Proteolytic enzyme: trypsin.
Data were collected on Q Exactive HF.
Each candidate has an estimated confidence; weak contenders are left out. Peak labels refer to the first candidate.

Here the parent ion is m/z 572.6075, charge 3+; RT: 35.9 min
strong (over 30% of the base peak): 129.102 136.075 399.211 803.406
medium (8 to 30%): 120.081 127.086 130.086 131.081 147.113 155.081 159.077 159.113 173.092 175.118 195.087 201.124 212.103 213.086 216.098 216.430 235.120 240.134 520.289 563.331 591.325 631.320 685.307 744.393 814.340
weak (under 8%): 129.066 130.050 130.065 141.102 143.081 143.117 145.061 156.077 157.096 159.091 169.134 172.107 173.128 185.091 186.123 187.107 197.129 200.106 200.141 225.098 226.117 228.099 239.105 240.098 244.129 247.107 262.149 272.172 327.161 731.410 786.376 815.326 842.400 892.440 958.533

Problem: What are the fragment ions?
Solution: 175.118 y1 +R; 262.149 y2 +S; 399.211 y3 +H; 200.106 y3^2; 685.307 y6 +NGD; 814.340 y7 +E; 520.289 b4; 591.325 b5 +A; 803.406 b7 +PD; 127.086 b2-NH3^2; 786.376 b7-NH3; 563.331 a5; 136.075 immonium Y

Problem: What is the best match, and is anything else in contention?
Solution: RISYAPDVENGDHSR (0.99)

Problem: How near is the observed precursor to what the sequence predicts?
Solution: Taking 572.6080 as the calculated m/z, the error equals -1.0 ppm.

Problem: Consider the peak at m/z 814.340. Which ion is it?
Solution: Peak m/z 814.340 -> y7: the last 7 residues (ENGDHSR), charge 1+.